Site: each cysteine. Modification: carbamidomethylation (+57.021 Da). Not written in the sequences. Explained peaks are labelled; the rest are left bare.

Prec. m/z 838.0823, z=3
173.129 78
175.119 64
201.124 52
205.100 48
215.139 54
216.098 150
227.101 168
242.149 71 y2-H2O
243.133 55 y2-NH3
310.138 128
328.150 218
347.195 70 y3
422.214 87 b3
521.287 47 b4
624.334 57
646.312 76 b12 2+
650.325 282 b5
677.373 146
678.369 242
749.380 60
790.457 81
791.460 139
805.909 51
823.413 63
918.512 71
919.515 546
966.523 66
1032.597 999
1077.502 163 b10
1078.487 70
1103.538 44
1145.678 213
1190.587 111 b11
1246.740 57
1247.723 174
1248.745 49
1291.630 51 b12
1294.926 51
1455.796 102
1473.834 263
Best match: (carb)-QLHVEPDGTGLTCSLSNSILSQL
Match probability: 0.40
Could also be: none in contention
Neutral mass: 2511.225 Da

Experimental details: The sample was obtained from Nematostella vectensis. Digest: trypsin. Data were collected on Q Exactive. Where isotope peaks gave a fragment's charge, it was converted to its singly charged m/z.